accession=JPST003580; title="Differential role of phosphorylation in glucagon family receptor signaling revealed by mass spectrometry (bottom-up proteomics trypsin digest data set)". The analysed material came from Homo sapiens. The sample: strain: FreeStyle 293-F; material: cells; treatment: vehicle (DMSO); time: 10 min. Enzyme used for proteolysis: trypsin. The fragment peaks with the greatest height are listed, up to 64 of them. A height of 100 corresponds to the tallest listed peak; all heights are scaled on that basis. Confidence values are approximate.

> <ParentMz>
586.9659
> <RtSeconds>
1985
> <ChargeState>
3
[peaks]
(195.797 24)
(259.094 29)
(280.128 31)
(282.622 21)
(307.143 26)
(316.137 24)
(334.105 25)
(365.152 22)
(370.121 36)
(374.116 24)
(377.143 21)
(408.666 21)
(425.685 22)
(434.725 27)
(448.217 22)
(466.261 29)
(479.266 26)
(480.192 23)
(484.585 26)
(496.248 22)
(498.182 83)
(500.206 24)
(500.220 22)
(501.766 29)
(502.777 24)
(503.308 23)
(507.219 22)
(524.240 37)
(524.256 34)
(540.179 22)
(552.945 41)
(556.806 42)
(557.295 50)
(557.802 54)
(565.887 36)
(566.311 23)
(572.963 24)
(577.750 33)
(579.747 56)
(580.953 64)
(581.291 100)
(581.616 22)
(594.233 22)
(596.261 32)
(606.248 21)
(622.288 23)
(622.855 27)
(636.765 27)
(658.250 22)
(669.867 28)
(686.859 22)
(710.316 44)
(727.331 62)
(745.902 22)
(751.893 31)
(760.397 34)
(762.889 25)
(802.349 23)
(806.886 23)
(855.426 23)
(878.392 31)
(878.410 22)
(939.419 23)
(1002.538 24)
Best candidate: QEEELQAKDE(cam)ELLK [long shot] or QEEELQAKDEE(cam)LLK [long shot] or QEEELQAKD(cam)EELLK [long shot]
Same sequence; the site is what is uncertain.
Observed mass: 1757.876 Da
Fragment annotation, taking the likeliest candidate: b3-NH3 at 370.121, y7²⁺ at 466.261, b4-H2O at 498.182, y9-H2O²⁺ at 556.806, y9-NH3²⁺ at 557.295, y9-NH3²⁺+i at 557.802, parent-H2O³⁺ at 580.953, parent-NH3³⁺ at 581.291, y11²⁺ at 686.859, b13²⁺ at 806.886, y8 at 1002.538